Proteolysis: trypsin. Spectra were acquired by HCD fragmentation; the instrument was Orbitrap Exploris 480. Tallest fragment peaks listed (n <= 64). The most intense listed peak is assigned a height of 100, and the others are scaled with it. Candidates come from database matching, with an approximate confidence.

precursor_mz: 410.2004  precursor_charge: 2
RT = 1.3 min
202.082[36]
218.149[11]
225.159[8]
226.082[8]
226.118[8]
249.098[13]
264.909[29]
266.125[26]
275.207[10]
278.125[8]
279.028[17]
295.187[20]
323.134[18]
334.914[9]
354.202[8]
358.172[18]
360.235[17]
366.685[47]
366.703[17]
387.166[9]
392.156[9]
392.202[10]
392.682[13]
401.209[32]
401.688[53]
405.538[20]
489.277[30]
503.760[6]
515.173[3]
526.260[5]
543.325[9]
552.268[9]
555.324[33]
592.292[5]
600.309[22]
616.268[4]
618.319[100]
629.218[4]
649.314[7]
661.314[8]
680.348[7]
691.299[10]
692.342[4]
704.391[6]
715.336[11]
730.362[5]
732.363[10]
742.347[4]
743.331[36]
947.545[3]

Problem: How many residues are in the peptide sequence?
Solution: Length: 7 residues.

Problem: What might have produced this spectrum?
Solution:
1. SNEERGK, 0.98

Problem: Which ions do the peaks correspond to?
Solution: y_3 at 360.235 | y_4 at 489.277 | y_5 at 618.319 | y_6 at 732.363 | y_6 2+ at 366.685 | b_2 at 202.082 | b_5 at 616.268 | y_5-H2O at 600.309 | y_6-NH3 at 715.336 | y_6-NH3 2+ at 358.172 | p-NH3 2+ at 401.688

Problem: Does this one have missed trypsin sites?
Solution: Yes; the enzyme missed 1, after R5.